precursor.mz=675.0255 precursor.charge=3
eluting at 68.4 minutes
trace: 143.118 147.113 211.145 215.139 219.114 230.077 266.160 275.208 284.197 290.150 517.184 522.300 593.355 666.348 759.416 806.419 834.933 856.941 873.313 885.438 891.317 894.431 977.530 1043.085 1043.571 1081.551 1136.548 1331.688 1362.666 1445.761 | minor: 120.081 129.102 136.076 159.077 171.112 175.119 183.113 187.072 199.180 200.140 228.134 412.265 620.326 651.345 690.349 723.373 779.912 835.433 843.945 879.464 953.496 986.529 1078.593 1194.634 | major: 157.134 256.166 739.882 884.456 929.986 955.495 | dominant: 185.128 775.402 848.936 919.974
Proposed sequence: LAAAFAVSRLEQDEYALR
Certainty: almost certain, 99%
Modified residues: none; Chemical formula: C90H143N25O28; Calculated monoisotopic mass: 2022.0534 Da; Error: +0.6 ppm; Explained intensity: 59%; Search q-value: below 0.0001; Taxon: Homo sapiens; Measured neutral mass: 2022.055 Da; Order not fixed by the main ion series: S8-R9, L10-E11, Q12-D13, Y15-L17
Explained peaks: y1 +R (175.12); y4 +YAL (522.30); y5 +E (651.35); y7 +QD (894.43); y9 +LE (1136.55); y11 2+ +SR (690.35); y12 2+ +V (739.88); y13 2+ +A (775.40); y14 2+ +F (848.94); y15 2+ +A (884.46); y16 2+ +A (919.97); y17 2+ +A (955.50); b2 +LA (185.13); b3 +A (256.17); y11-NH3 (1362.67); a2 (157.13); int AV-CO (143.12); int AV (171.11); int AF (219.11); int AAF (290.15); imm F (120.08); imm Y (136.08)

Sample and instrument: The material is from Homo sapiens. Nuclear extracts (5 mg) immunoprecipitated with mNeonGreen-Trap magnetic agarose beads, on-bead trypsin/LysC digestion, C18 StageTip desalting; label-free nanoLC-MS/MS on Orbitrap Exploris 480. Recorded for this sample: strain: HEK-293T; material: nuclear extract; extract: mNeonGreen-Trap immunoprecipitation. Peptides were generated by digestion with trypsin. Spectra were recorded on Orbitrap Exploris 480 using HCD fragmentation.